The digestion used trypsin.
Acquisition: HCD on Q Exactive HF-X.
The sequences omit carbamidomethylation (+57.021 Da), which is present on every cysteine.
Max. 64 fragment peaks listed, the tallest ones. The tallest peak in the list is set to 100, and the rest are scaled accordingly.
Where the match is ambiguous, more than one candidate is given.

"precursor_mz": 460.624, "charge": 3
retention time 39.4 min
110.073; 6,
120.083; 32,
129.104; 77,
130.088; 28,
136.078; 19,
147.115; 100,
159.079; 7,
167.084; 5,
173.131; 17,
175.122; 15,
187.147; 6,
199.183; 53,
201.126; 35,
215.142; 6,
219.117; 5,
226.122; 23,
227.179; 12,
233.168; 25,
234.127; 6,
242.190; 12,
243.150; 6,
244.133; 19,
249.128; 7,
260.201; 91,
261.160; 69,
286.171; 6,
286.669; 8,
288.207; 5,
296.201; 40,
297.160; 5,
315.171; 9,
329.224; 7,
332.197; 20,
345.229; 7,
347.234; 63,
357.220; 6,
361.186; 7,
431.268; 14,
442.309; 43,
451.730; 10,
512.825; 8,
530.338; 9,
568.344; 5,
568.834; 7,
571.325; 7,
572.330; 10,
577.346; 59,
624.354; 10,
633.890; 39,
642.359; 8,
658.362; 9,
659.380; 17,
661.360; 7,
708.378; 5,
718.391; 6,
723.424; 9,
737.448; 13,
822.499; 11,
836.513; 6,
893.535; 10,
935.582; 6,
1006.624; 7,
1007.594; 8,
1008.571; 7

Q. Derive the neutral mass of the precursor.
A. 1378.850 Da, where the mass equals 3 times (m/z − 1.00728).

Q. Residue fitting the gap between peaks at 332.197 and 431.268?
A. The spacing comes out at 99.071. That corresponds to valine (V), residue mass 99.068.

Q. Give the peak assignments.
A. {"147.115": "y1+", "129.104": "y1-H2O+", "261.160": "y2+", "577.346": "y10++", "199.183": "a2+", "633.890": "y11++", "130.088": "y1-NH3+", "332.197": "y3+", "244.133": "y2-NH3+", "431.268": "y4+", "737.448": "b6+", "227.179": "b2+", "315.171": "y3-NH3+", "530.338": "y5+", "512.825": "y9++", "568.834": "y10-NH3++", "243.150": "y2-H2O+", "568.344": "y10-H2O++"}

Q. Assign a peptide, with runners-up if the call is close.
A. LLERPQIVVANK
Posterior probability: 99%